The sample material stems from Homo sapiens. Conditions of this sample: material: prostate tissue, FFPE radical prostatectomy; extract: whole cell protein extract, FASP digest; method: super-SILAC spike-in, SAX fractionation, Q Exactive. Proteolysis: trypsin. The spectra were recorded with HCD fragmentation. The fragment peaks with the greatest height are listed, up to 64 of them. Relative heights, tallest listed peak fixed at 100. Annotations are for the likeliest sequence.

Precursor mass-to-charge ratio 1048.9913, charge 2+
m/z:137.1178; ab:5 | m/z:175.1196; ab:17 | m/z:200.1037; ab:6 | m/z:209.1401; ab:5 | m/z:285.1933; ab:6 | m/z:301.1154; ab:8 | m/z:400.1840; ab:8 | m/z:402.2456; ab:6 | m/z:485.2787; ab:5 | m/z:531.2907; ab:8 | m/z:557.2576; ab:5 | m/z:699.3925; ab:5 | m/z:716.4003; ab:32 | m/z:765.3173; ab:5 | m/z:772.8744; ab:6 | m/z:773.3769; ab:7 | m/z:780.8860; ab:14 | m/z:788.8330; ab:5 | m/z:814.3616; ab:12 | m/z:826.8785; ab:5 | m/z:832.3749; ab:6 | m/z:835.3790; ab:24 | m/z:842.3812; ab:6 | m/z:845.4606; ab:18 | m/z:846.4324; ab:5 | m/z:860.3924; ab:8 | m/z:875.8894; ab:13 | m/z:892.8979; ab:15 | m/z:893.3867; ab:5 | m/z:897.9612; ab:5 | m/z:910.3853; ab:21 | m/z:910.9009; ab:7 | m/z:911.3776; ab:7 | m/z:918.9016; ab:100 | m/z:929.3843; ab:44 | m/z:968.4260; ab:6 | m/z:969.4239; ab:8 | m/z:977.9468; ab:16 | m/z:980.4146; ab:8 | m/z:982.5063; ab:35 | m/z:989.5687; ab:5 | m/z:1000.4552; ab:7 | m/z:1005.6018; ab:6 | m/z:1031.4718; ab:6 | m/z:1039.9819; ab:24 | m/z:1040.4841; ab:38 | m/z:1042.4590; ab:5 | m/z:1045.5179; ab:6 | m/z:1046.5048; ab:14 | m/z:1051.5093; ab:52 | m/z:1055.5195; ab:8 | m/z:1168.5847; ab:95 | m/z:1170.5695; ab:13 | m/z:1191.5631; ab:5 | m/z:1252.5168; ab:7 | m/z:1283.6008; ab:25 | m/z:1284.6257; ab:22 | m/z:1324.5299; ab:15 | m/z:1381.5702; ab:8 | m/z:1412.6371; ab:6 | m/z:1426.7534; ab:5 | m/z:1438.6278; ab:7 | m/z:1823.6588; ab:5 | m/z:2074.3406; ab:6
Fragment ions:
1168.5847  y9+
929.3843  b9+
1040.4841  precursor-NH3++
982.5063  y8+
716.4003  y6+
1283.6008  y10+
1039.9819  precursor-H2O++
835.3790  y13++
845.4606  y7+
175.1196  y1+
977.9468  y16++
892.8979  y14++
814.3616  b8+
531.2907  y4+
969.4239  y16-NH3++
1381.5702  b12+
1252.5168  b11+
911.3776  b9-H2O+
1412.6371  y11+
402.2456  y3+
200.1037  b3+
826.8785  y13-NH3++
557.2576  b6+
Possible identities:
#1 AAGIDEQEN[+0.9840]WHEGKENIR, probability 0.99
Mods: deamidation on N9 | Cleavages seen: 14 of 17 | Source protein: Cytosol aminopeptidase (LAP3, P28838) | Organism: Homo sapiens